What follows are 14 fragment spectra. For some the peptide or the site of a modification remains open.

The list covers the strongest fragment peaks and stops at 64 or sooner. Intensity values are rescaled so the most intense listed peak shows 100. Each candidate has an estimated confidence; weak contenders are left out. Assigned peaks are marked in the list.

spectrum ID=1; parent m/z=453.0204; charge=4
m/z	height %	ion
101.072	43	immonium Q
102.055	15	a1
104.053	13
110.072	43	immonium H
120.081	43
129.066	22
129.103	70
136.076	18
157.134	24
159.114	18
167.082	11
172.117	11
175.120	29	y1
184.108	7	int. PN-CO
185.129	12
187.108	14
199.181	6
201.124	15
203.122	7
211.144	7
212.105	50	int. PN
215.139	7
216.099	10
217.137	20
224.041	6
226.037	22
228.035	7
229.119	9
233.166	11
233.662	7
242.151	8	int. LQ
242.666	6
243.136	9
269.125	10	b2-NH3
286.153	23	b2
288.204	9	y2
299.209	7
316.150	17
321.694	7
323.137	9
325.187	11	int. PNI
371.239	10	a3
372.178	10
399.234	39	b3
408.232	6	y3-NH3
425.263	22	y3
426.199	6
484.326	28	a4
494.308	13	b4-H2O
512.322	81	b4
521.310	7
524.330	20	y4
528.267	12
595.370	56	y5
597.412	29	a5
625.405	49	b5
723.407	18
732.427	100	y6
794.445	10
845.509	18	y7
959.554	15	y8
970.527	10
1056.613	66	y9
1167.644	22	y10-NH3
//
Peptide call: ERLILQPNIHAVHIR (firm, 99%)
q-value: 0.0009
Neutral mass: 1808.052 Da

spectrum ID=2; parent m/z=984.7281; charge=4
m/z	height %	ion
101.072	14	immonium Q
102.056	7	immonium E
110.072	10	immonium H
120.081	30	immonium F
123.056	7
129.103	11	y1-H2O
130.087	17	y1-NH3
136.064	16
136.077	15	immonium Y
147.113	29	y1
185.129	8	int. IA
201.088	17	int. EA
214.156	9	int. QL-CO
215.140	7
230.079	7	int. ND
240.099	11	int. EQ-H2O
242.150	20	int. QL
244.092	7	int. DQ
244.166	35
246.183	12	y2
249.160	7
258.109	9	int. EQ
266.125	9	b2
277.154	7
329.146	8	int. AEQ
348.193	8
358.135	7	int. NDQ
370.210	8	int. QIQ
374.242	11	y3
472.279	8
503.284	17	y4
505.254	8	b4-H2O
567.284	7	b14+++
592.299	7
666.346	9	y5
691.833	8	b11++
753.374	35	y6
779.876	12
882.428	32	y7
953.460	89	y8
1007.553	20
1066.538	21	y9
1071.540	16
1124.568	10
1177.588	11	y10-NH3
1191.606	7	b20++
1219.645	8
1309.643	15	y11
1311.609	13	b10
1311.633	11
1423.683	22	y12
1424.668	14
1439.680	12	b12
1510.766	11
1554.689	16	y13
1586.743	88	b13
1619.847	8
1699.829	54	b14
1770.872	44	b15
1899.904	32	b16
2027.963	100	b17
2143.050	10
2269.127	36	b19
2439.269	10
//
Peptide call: HQKEPC[+71.0371]FQLEAGFIAEQIQLMNDQIAESYEQVK (good, 90%)
Neutral mass: 3934.883 Da

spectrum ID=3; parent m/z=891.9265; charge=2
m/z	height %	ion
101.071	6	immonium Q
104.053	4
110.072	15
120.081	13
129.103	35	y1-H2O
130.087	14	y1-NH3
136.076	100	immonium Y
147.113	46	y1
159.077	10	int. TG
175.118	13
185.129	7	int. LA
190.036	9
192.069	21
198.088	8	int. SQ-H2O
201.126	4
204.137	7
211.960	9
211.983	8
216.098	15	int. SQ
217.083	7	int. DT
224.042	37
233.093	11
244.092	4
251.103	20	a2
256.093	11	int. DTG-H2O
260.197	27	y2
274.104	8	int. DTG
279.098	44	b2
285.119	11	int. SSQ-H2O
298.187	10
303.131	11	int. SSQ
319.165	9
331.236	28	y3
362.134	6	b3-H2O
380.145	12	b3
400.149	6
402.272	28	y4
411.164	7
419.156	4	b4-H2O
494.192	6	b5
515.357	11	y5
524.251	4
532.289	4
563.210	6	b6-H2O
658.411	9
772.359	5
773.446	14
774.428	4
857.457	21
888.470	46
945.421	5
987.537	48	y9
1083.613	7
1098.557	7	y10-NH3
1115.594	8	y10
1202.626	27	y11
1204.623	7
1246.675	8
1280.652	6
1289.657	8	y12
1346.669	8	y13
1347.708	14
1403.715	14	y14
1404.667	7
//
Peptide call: YDTGGSSQIDDELAALK (firm, 99%)
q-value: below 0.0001
Neutral mass: 1781.838 Da

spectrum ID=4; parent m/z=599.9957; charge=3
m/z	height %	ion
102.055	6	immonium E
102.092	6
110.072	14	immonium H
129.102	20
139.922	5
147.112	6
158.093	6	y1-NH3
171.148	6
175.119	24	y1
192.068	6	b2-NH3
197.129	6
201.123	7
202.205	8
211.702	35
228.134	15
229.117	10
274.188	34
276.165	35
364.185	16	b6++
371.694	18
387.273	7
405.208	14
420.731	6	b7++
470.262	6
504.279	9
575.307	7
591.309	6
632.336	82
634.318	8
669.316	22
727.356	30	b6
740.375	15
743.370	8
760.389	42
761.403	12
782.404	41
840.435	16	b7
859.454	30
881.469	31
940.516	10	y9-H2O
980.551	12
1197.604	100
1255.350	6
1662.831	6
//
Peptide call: [Gln->pyro-Glu]-QPRPHQISAIEAVVNR (tentative, 60%); or anything else (tentative, 40%)
Neutral mass: 1796.965 Da

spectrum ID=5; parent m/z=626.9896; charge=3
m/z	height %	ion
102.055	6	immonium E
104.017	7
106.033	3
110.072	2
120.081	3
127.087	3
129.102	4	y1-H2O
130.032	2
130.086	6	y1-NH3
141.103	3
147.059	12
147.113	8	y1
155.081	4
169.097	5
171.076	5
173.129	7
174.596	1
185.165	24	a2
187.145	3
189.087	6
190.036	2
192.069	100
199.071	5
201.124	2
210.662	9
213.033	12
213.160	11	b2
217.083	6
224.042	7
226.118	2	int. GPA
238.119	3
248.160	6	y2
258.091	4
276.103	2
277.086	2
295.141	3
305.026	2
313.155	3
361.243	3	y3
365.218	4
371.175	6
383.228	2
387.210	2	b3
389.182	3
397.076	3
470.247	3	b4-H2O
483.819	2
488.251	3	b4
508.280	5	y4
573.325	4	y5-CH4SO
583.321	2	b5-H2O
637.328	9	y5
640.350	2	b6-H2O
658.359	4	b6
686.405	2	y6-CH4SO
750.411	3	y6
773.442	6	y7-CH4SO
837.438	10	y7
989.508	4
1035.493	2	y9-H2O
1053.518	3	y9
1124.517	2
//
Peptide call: IVC[+71.0371]TIGPASESIEM[+15.9949]LTK (good, 90%)
Neutral mass: 1877.947 Da

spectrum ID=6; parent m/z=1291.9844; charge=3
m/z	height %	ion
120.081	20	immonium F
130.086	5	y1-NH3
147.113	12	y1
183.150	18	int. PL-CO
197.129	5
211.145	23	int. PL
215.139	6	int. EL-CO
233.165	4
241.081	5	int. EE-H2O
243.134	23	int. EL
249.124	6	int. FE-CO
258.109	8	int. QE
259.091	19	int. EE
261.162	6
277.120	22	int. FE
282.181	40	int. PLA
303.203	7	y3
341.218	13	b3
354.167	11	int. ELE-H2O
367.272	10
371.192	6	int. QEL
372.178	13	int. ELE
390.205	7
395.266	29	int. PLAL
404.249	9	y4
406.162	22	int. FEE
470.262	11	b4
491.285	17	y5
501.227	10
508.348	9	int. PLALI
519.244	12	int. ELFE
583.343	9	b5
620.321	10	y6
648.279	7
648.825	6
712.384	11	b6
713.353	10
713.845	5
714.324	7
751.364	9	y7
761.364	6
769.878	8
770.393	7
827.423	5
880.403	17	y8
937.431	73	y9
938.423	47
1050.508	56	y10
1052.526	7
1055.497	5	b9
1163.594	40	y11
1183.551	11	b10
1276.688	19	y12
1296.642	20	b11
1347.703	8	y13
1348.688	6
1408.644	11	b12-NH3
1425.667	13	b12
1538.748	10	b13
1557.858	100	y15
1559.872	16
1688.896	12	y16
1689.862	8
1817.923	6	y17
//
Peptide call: LVQELENNDQLELFEELEMPLALILGEMESTGVK (firm, 99%)
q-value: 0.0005
Neutral mass: 3872.931 Da

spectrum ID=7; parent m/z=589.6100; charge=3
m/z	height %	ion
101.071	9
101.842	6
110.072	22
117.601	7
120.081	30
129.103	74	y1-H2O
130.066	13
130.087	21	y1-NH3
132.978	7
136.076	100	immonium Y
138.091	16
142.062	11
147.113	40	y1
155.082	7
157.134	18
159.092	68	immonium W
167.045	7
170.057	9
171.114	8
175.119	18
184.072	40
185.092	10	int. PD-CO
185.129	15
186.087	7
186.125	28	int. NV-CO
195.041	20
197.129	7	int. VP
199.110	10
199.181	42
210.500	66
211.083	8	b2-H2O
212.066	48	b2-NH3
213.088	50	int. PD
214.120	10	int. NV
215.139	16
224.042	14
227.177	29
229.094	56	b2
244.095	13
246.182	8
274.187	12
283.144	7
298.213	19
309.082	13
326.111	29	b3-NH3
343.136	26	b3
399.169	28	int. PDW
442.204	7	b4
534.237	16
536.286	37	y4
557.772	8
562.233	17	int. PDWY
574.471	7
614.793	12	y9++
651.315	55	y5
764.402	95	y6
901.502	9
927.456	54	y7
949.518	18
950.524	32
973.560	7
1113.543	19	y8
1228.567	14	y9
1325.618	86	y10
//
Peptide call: NNNVPDWYIDSC[+71.0371]KK (good, 90%)
Neutral mass: 1765.808 Da

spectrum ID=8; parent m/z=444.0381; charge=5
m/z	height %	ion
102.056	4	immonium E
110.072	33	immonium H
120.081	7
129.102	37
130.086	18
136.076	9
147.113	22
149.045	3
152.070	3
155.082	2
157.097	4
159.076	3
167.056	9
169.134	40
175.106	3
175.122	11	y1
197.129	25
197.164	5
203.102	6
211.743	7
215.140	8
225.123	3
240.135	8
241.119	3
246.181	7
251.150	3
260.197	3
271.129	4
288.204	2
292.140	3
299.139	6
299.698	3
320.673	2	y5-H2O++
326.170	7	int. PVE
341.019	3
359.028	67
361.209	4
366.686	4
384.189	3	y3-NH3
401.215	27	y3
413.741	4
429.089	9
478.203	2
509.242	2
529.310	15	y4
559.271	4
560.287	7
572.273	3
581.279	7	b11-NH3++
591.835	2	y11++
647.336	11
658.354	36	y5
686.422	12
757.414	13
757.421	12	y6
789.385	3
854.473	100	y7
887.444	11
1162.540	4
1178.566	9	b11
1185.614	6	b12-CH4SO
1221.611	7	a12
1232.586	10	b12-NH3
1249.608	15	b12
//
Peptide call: KIHINM[Oxidation]HGSSGALPVEKPER (good, 90%)
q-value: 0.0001
Neutral mass: 2215.154 Da

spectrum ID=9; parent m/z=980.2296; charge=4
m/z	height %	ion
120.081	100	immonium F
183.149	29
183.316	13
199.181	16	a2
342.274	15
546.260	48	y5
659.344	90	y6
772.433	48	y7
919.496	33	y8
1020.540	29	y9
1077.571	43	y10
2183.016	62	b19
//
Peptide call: LINKETGEVKDQDVFM[Oxidation]GDFPIMTDTGTFIINGAER (speculative, 35%); or LINKETGEVKDQDVFMGDFPIM[Oxidation]TDTGTFIINGAER (speculative, 25%); or anything else (tentative, 40%)
The fragments leave the site open.
Neutral mass: 3916.889 Da

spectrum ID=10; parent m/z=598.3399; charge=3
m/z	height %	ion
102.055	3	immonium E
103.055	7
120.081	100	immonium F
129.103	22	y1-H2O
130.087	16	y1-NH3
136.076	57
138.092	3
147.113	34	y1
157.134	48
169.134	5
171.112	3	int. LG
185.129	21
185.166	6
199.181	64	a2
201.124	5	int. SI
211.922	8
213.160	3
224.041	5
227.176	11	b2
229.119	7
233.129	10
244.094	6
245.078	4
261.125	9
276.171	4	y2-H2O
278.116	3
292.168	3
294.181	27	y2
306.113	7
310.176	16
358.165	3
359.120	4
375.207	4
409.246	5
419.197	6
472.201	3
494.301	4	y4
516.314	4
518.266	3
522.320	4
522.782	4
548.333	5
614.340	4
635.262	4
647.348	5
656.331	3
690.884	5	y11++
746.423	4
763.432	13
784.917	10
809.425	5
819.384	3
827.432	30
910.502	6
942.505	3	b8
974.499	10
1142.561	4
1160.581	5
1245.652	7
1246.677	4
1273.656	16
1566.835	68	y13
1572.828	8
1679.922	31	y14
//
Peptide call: LLGEFERPLLMSIFK (firm, 99%)
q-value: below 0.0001
Neutral mass: 1791.998 Da

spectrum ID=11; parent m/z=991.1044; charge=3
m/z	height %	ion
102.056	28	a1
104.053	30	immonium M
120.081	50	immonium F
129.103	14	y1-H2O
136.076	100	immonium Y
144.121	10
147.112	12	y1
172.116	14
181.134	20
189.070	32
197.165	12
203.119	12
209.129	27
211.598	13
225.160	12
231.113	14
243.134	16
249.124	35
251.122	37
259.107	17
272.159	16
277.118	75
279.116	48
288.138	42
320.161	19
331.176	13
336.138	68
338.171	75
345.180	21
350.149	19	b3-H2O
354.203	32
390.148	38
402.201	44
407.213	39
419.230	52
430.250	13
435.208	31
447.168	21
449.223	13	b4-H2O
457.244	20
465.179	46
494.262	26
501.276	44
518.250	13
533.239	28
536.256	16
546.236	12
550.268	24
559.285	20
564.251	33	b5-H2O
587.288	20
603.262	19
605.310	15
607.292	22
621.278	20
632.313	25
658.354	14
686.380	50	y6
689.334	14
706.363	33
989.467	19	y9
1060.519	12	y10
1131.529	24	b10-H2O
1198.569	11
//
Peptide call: EHTVDYIGFSYYMSM[Oxidation]AASTDPEELAK (tentative, 40%); or EHTVDYIGFSYYM[Oxidation]SMAASTDPEELAK (speculative, 20%); or anything else (tentative, 40%)
The fragments leave the site open.
Neutral mass: 2970.291 Da

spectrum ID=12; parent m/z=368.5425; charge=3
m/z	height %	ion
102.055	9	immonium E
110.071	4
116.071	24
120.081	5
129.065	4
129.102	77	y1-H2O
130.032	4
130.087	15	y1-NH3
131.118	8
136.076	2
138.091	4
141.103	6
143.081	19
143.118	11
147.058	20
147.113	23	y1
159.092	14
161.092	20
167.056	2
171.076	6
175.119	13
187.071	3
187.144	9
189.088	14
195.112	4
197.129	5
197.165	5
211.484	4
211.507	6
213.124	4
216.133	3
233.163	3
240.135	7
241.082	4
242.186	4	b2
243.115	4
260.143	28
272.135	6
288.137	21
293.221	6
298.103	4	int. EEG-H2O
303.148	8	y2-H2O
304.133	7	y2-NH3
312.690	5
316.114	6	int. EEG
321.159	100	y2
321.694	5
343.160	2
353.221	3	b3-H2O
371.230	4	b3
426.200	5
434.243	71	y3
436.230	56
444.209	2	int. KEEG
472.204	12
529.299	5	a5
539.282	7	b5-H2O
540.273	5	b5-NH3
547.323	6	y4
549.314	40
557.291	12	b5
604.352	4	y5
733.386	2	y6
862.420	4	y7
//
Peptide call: LKEEGLLC[+71.0371]K (good, 90%)
Neutral mass: 1102.606 Da

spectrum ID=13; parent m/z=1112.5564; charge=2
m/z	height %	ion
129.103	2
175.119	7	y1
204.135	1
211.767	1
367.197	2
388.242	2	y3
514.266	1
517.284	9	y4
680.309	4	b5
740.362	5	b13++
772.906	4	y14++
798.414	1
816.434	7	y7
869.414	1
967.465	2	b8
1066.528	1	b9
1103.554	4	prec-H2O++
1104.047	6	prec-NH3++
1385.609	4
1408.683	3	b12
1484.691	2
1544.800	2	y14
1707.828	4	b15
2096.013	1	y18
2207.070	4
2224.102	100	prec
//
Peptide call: KYVC[+71.0371]DTSVVLNDALDEGRR (good, 90%)
Neutral mass: 2223.098 Da

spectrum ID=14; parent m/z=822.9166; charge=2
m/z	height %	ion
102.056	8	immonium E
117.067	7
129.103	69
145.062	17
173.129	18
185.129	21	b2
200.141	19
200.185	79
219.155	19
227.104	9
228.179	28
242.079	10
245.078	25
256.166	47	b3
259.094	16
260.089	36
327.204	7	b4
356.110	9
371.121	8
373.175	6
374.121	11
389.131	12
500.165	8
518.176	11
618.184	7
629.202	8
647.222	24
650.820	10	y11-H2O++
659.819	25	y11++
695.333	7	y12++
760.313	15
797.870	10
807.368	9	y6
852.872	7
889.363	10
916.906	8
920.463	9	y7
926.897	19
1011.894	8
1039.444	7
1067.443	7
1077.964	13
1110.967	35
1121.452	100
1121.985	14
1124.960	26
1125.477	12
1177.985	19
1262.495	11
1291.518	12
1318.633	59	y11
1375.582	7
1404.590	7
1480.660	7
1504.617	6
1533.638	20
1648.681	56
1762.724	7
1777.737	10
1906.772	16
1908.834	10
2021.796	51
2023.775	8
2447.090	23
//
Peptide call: ALAAPETALEESLC[+71.0371]R (good, 90%)
Neutral mass: 1643.819 Da

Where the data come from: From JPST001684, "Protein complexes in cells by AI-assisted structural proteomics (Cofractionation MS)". Sample: Bacillus subtilis subsp. subtilis str. 168. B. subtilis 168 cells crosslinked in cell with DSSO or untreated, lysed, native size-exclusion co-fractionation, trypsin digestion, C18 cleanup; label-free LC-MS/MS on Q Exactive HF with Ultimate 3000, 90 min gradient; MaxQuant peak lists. Cleaved with trypsin.